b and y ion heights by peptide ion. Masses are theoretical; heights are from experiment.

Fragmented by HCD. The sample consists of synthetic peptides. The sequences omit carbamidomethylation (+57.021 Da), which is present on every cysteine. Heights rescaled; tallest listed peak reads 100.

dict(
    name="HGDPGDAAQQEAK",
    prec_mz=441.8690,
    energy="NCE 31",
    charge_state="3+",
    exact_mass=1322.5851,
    data=[(147.113,17.0,"y1"),(195.088,10.0,"b2"),(218.150,23.0,"y2"),(232.598,18.0,"b5^2"),(290.112,7.0,"b6^2"),(302.158,6.0,"y5^2"),(310.115,74.0,"b3"),(325.630,7.0,"b7^2"),(347.193,12.0,"y3"),(407.167,7.0,"b4"),(464.189,35.0,"b5"),(475.251,19.0,"y4"),(579.216,100.0,"b6"),(603.310,35.0,"y5"),(650.253,57.0,"b7"),(674.347,36.0,"y6"),(721.290,9.0,"b8"),(745.384,11.0,"y7"),(849.349,5.0,"b9")]
)

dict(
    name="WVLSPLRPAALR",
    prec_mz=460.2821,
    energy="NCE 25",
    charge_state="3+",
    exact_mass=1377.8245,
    data=[(286.155,8.0,"b2"),(447.288,7.0,"y8^2"),(490.804,18.0,"y9^2"),(527.330,1.0,"y5"),(547.346,100.0,"y10^2"),(596.880,30.0,"y11^2")]
)

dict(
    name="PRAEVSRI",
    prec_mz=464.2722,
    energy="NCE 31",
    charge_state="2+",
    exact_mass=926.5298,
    data=[(132.102,13.0,"y1"),(254.161,40.0,"b2"),(288.203,4.0,"y2"),(325.198,3.0,"b3"),(375.235,7.0,"y3"),(398.725,70.0,"b7^2"),(415.746,14.0,"y7^2"),(454.241,43.0,"b4"),(474.303,26.0,"y4"),(553.309,31.0,"b5"),(603.346,19.0,"y5"),(640.341,30.0,"b6"),(674.383,100.0,"y6")]
)